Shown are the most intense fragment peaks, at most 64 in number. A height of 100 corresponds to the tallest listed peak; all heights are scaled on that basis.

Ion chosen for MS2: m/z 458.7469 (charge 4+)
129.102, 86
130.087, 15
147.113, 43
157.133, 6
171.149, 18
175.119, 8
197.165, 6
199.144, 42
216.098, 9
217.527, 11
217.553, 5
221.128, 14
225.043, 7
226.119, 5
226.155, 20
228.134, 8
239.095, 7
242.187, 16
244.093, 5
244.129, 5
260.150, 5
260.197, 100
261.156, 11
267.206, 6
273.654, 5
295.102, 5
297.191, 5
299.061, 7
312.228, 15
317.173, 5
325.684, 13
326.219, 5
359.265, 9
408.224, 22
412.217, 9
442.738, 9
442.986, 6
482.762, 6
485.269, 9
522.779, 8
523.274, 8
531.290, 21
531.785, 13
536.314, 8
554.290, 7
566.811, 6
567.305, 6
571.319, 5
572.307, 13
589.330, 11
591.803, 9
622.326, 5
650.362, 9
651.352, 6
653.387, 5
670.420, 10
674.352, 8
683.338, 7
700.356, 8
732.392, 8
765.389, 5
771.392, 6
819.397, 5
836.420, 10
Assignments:
y2 260.197
y1-H2O 129.102
y1 147.113
b8 2+ 408.224
b2 226.155
y2-H2O 242.187
y1-NH3 130.087
b6 572.307
b5 485.269
y11 2+ 674.352
b6-H2O 554.290
y10-NH3 2+ 622.326
Proposed sequence: KPTASSSRQDKEAWIK
Conf.: highly likely, 90%
Modified residues: none | Matched intensity: 43% | Backbone bonds with an ion: 6 of 15 | Measured neutral mass: 1830.958 Da | Residues the ladder does not order: K1-P2, T3-S5, S7-R8, Q9-W14

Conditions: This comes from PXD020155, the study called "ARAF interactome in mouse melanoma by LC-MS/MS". Species: Mus musculus. Sample conditions: strain: NRAS-mutated mouse melanoma cells; material: cultured melanoma cells; medium: HAM F-12 with 10% fetal bovine serum; extract: anti-ARAF immunoprecipitation, on-bead tryptic digest. The digestion used trypsin. Mass spectrometer: Q Exactive HF-X. Fragmentation method: HCD.